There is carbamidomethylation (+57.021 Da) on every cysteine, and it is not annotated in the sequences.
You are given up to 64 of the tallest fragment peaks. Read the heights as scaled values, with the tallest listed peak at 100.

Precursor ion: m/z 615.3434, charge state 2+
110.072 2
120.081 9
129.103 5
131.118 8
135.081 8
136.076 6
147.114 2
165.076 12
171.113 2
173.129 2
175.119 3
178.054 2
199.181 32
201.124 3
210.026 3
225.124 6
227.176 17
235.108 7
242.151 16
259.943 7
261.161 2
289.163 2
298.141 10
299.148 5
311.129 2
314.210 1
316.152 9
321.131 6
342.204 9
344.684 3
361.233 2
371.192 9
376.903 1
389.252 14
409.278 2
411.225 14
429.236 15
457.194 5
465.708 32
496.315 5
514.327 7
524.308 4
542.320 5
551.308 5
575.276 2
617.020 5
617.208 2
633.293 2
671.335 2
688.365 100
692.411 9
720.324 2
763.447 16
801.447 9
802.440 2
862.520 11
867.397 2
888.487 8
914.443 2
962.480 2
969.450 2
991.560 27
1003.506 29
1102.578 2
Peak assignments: 389.252 -> y3+, 688.365 -> y6+, 344.684 -> y6++, 801.447 -> y7+, 888.487 -> y8+, 1003.506 -> y9+, 227.176 -> b2+, 342.204 -> b3+, 429.236 -> b4+, 542.320 -> b5+, 671.335 -> y6-NH3+, 411.225 -> b4-H2O+, 524.308 -> b5-H2O+, 199.181 -> a2+, 314.210 -> a3+, 514.327 -> a5+, 173.129 -> internal-SL-CO, 201.124 -> internal-SL, 298.141 -> internal-LDS-H2O, 316.152 -> internal-LDS
Suggested sequence: LLDSLPSDTRL [very strong]
Theoretical neutral mass: 1228.6663 Da | Precursor error: +4.8 ppm | Bond coverage: 5 of 10 | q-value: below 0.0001 | Taxon: Homo sapiens | Neutral mass: 1228.672 Da | Cleavage: one end was not made by the enzyme

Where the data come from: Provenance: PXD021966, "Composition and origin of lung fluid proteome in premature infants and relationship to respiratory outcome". The analysed material came from Homo sapiens. Recorded for this sample: material: tracheal aspirate; clinical group: intubated premature infant with lung injury. The proteins were cleaved with trypsin. The instrument was Q Exactive, and the fragmentation method was HCD.